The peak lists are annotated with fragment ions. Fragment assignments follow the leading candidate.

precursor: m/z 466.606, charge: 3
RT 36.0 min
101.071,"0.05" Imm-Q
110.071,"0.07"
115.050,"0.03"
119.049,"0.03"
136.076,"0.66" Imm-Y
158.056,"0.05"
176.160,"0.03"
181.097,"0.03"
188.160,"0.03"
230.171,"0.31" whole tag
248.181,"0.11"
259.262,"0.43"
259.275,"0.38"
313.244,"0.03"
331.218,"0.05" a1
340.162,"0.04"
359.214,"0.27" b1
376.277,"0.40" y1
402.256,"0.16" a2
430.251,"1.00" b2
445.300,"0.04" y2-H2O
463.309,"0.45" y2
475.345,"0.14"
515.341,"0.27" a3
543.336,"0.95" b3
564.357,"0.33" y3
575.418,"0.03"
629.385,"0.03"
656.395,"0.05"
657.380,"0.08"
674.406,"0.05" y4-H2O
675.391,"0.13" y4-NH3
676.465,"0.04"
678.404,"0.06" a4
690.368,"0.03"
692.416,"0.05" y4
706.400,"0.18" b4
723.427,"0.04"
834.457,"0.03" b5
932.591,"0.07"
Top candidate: [TMT6plex]-EAIYQTSK[TMT6plex] - 99%
Formula: C57[13C]8H106N12[15N]2O19
Precursor neutral mass: 1396.796 Da

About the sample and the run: In terms of species, the sample is from Bacillus subtilis PY79. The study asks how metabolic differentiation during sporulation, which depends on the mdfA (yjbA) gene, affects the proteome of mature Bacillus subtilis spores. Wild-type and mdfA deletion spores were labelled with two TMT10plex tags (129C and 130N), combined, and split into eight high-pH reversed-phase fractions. Recorded for this sample: strain: PY79; material: mature spores; extract: high pH reversed-phase peptide fraction; fraction: 3. Proteins were digested with trypsin. Data acquired on Orbitrap Fusion.